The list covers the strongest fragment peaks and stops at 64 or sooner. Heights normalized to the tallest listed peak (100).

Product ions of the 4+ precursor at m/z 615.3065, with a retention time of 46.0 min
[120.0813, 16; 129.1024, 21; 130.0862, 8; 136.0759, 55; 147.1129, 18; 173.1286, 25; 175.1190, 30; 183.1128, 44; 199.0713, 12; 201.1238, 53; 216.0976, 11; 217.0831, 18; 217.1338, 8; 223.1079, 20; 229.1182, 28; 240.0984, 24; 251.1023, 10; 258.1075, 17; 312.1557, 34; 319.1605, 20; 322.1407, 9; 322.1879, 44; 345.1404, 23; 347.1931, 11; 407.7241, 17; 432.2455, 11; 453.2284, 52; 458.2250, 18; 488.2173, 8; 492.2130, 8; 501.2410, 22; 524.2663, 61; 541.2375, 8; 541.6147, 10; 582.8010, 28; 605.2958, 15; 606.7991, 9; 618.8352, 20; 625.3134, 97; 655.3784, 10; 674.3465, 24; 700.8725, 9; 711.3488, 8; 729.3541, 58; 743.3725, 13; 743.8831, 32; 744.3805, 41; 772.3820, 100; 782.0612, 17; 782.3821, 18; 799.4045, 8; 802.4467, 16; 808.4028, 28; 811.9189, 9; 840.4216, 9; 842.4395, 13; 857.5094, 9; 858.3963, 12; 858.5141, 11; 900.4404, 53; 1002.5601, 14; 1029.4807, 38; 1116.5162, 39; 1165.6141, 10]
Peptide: IDTRNELESYAYSLKNQIGDK isolated at M+1
Reliability: 90%
Modifications: none
Chemical formula: C106H169N29O38
Calculated mass: 2456.2183 Da
Share of listed intensity explained: 37%
Cleavages seen: 13 of 20
Protein: Endoplasmic reticulum chaperone BiP (HSPA5, P11021)
Organism: Homo sapiens
Residues whose order the peaks leave open: T3-E6, S9-Y10, S13-L14, N16-Q17, G19-D20
Assignments: 729.35 is b6, 136.08 is imm. Y, 201.12 is a2, 744.38 is y13 2+ isotope, 312.16 is b3-H2O, 743.88 is y13 2+, 229.12 is b2, 808.40 is y14 2+, 674.35 is y6, 501.24 is TRNE internal, 129.10 is y1-H2O, 319.16 is y3, 618.84 is y11 2+, 147.11 is y1, 782.06 is y20 3+, 802.45 is y7, 1002.56 is y9, 842.44 is b7, 432.25 is y4, 1165.61 is y10, 322.14 is SYA internal, 799.40 is y14-H2O 2+, 711.35 is b6-H2O, 130.09 is y1-NH3

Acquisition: The sample analysed here came from Homo sapiens. The proteins underwent trypsin digestion. Ions fragmented via HCD.